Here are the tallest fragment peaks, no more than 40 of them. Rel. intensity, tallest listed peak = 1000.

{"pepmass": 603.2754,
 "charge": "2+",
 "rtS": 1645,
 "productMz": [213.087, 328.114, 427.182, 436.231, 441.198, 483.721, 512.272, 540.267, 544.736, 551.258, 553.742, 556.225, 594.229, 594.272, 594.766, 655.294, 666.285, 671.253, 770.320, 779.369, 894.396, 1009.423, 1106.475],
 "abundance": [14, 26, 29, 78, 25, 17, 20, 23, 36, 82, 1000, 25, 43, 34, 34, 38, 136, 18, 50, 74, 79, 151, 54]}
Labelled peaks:
553.742 y(9) 2+
1009.423 y(8)
666.285 y(5)
551.258 y(4)
894.396 y(7)
436.231 y(3)
779.369 y(6)
1106.475 y(9)
770.320 b(7)
655.294 b(6)
544.736 y(9)-H2O 2+
594.766 p-NH3 2+
594.272 p-H2O 2+
427.182 b(4)
328.114 internal PDD
556.225 internal PDDLD
441.198 internal PDDL
540.267 b(5)
512.272 a(5)
671.253 internal PDDLDD
213.087 internal PD
Putative peptide: VPDDLDDFNR
How sure: secure
Chemical formula: C51H76N14O20
Calculated monoisotopic mass: 1204.5360 Da
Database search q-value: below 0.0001

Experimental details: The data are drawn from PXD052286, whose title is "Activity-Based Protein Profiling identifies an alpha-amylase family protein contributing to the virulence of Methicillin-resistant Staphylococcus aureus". Sample from Staphylococcus aureus. Cleavage enzyme: trypsin. Mass spectrometer LTQ Orbitrap, fragmentation CID.